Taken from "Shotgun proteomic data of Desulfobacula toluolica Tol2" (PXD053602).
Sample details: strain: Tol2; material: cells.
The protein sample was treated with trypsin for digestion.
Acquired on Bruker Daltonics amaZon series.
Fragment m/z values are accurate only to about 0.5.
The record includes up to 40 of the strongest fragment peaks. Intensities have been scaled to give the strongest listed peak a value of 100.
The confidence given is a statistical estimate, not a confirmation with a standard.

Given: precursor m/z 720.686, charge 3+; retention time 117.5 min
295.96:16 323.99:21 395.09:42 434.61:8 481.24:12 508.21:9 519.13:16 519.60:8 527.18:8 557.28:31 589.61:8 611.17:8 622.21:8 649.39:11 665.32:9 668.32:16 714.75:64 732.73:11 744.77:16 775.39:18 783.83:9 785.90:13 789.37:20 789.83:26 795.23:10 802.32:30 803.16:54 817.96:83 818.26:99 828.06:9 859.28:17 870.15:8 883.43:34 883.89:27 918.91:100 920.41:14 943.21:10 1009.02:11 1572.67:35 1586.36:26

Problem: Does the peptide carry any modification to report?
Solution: Yes, report carbamidomethylation on C1.

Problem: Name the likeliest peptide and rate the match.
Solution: C(+57.02)YAMGIENAIHIDDPALEK
Confidence: 0.99

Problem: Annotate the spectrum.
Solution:
295.96  a2
323.99  b2
395.09  b3
508.21  b4-H2O
519.13  y9++
557.28  y5
589.61  y16+++
611.17  y11++
622.21  b11-NH3++ or b11-H2O++
668.32  y12++ or a6
714.75  p-H2O+++
732.73  y13++
744.77  b13++
789.83  y14++
802.32  b14++
818.26  y15++
883.43  y16++
918.91  y17++
943.21  b17++

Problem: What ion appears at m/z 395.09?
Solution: The ion observed at m/z 395.09 is b3. It represents the first 3 residues (CYA), charge 1+.

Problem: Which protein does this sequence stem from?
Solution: Electron transfer flavoprotein subunit beta (bamO, K0N366), residues 72 to 90.

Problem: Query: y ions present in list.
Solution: y5, y9, y11, y13, y14, y15, y16 and y17.